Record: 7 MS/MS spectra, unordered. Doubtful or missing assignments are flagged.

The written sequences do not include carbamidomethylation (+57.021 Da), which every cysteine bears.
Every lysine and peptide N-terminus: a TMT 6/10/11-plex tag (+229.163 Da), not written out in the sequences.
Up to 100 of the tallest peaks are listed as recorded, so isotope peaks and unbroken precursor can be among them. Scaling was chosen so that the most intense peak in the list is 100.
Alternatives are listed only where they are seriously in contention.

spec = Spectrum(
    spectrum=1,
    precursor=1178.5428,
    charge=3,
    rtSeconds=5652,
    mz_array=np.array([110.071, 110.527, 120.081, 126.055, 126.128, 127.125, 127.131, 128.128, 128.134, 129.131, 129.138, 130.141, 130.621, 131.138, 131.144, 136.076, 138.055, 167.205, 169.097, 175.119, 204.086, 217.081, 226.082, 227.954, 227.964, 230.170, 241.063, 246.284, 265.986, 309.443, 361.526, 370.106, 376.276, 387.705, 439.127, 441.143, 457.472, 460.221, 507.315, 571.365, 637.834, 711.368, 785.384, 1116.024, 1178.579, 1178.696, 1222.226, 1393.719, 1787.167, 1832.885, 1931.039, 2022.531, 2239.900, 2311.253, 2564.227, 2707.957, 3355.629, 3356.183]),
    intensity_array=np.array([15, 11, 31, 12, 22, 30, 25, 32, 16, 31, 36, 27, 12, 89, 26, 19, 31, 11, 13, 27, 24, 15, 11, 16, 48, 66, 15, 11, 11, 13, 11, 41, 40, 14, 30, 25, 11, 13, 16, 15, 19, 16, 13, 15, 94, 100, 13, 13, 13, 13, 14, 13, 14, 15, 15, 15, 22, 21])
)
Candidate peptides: none found

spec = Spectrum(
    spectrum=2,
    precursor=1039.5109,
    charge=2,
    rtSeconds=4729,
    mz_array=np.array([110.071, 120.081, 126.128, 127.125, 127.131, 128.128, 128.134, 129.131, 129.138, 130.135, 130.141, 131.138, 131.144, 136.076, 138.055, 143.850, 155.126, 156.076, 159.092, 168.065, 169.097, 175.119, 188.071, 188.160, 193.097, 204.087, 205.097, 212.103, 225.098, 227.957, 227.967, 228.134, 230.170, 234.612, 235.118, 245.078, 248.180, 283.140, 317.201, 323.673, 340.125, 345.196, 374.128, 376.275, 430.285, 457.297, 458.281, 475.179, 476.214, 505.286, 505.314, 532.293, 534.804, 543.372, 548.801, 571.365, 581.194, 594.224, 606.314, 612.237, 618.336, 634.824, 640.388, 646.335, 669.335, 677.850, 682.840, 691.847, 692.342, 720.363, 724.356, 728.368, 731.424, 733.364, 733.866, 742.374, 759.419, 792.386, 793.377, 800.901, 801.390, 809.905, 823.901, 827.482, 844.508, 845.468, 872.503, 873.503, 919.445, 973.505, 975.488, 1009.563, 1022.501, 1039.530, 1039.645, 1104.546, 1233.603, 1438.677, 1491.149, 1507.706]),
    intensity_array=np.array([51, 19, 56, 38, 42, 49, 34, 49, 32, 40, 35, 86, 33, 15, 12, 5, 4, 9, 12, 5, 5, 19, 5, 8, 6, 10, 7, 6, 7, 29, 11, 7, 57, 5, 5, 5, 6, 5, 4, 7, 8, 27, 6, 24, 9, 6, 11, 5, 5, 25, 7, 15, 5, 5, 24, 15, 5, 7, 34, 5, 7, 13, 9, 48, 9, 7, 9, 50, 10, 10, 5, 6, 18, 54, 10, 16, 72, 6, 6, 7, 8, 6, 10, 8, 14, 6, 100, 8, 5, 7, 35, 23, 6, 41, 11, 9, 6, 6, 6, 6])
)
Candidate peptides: no reliable match

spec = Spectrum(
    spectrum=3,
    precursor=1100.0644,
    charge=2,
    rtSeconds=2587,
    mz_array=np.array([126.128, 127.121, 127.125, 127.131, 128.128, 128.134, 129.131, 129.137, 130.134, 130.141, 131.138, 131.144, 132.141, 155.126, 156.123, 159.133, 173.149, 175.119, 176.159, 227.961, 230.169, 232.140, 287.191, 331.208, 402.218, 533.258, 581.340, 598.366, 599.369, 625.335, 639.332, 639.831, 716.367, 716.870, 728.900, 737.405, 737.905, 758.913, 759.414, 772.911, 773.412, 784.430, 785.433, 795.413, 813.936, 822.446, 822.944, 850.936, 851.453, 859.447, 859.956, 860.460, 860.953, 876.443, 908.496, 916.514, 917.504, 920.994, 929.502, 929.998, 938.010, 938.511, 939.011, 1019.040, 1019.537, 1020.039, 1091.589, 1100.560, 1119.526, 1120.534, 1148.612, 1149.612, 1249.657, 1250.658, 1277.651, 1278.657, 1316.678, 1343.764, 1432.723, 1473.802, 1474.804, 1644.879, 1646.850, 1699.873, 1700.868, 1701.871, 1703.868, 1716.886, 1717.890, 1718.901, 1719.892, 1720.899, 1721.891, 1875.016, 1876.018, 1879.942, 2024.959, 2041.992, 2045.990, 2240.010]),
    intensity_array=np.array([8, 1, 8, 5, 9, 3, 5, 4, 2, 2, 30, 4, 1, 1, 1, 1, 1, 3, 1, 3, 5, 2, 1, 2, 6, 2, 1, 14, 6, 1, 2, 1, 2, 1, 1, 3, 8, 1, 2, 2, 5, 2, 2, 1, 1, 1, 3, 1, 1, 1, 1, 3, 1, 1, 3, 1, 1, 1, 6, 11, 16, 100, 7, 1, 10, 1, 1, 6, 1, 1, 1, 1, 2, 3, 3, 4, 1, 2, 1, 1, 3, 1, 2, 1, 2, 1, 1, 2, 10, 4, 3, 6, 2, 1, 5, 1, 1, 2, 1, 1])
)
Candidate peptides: unknown

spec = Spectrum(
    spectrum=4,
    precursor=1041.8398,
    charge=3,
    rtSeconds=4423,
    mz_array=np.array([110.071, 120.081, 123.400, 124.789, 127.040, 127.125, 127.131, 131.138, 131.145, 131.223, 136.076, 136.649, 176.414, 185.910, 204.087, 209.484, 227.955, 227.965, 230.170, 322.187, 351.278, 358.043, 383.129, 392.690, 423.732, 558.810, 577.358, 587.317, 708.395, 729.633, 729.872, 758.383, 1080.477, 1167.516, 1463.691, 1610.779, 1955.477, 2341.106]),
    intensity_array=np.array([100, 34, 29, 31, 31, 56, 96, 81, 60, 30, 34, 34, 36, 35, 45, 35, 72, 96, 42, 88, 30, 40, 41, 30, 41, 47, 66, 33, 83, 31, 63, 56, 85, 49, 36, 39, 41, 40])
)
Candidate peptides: not identified

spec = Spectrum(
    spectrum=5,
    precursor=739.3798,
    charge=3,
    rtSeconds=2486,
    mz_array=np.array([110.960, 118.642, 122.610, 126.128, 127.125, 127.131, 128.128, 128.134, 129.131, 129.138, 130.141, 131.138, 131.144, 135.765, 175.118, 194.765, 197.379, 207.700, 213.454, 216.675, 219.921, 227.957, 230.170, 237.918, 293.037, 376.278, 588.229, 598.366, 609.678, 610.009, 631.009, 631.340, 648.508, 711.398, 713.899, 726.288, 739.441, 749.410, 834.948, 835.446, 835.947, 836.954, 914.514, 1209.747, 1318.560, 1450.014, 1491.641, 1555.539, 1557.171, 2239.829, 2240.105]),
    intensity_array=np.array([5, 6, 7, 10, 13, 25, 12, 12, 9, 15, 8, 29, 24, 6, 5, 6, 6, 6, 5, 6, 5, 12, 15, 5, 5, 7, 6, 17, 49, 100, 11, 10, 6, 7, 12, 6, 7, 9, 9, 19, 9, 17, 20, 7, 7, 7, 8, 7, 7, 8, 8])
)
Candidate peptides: no reliable match

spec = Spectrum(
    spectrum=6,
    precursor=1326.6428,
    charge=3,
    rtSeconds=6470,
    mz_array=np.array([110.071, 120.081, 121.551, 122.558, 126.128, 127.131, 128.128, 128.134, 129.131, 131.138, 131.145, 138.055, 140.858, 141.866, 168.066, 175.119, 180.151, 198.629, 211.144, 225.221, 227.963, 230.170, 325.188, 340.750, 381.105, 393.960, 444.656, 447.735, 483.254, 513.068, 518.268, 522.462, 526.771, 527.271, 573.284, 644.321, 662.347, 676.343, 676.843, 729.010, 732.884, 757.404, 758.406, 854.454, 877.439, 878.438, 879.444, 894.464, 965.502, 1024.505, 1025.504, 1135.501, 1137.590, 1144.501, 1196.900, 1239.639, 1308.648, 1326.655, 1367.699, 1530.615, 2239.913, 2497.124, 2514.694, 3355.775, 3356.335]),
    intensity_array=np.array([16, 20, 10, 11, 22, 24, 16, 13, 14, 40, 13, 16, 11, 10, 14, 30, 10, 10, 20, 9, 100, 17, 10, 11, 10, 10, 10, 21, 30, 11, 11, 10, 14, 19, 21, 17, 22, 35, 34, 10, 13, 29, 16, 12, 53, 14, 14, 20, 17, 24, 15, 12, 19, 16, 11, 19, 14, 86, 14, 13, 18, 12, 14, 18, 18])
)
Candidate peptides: none found

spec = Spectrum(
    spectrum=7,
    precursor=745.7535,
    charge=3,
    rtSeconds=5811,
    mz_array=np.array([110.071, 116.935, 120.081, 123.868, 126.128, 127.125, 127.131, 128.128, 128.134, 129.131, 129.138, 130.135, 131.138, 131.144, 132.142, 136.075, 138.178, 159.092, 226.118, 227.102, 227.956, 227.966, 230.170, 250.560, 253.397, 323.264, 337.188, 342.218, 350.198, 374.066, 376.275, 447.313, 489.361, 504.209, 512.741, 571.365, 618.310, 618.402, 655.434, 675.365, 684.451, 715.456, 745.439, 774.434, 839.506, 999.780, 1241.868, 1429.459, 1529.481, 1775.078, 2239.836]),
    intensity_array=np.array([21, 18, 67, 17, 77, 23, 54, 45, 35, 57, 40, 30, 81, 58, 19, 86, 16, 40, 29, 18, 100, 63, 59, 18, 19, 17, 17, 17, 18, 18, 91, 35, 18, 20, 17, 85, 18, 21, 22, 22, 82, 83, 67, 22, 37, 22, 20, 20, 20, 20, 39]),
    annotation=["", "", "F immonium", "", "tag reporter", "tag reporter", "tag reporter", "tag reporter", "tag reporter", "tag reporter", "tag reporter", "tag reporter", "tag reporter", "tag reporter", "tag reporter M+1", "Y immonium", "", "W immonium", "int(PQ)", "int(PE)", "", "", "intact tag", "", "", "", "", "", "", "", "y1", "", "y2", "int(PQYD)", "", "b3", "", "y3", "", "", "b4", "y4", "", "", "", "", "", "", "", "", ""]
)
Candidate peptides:
  EIVIPQYDFWPEIK: high
Modified residues: only the fixed ones
Organism: Drosophila melanogaster

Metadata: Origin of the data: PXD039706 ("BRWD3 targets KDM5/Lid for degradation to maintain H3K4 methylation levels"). The sample material stems from Drosophila melanogaster. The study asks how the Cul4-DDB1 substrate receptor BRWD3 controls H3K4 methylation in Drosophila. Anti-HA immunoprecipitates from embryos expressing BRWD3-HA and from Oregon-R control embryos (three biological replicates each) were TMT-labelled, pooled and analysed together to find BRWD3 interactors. Conditions of this sample: material: embryos; time: 18-24 h after egg laying; extract: anti-HA immunoprecipitation; mixed conditions: BRWD3-HA IP and Oregon-R control IP, 3 replicates each. Peptides were produced with trypsin as the protease. Spectra from Orbitrap Fusion, fragmentation method HCD.